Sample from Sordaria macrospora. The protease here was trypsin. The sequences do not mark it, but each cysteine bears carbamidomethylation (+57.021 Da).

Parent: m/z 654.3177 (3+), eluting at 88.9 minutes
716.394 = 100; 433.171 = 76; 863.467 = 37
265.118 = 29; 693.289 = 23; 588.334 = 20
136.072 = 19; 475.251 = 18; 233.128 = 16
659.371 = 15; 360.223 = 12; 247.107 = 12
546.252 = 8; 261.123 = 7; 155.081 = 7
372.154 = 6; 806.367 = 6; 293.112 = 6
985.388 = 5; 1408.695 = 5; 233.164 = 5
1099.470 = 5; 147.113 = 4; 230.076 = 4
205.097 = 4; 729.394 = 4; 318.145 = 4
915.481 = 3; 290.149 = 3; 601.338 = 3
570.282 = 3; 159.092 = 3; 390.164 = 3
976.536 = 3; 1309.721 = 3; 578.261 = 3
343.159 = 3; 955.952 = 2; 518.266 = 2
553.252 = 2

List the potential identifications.
EYPYPGYDLFGALDNVK
Assignment confidence: almost certain, 99%

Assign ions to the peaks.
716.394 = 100 y7; 433.171 = 76 internal PGYD; 863.467 = 37 y8
265.118 = 29 a2; 693.289 = 23 internal PYPGYD; 588.334 = 20 y5
136.072 = 19 ?; 475.251 = 18 y4; 233.128 = 16 internal YP-CO
659.371 = 15 y6; 360.223 = 12 y3; 247.107 = 12 ?
546.252 = 8 internal PGYDL; 261.123 = 7 internal YP; 155.081 = 7 internal PG
372.154 = 6 b3-H2O; 806.367 = 6 ?; 293.112 = 6 b2
985.388 = 5 b8; 1408.695 = 5 y13; 233.164 = 5 ?
1099.470 = 5 ?; 147.113 = 4 y1; 230.076 = 4 internal DN
205.097 = 4 internal FG; 729.394 = 4 ?; 318.145 = 4 internal YPG
915.481 = 3 ?; 290.149 = 3 ?; 601.338 = 3 ?
570.282 = 3 ?; 159.092 = 3 ?; 390.164 = 3 b3
976.536 = 3 y9; 1309.721 = 3 ?; 578.261 = 3 internal PYPGY
343.159 = 3 internal LDN; 955.952 = 2 ?; 518.266 = 2 ?
553.252 = 2 ?

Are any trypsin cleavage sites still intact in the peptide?
No missed sites.

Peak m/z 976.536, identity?
The ion at m/z 976.536 is y9, corresponding to the last 9 residues (LFGALDNVK), charge 1+.

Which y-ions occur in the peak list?
y1, y3, y4, y5, y6, y7, y8, y9 and y13.

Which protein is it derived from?
CPAF-like PDZ domain-containing protein (SMACR_03039, A0A8S8ZQZ6), residues 105 to 121.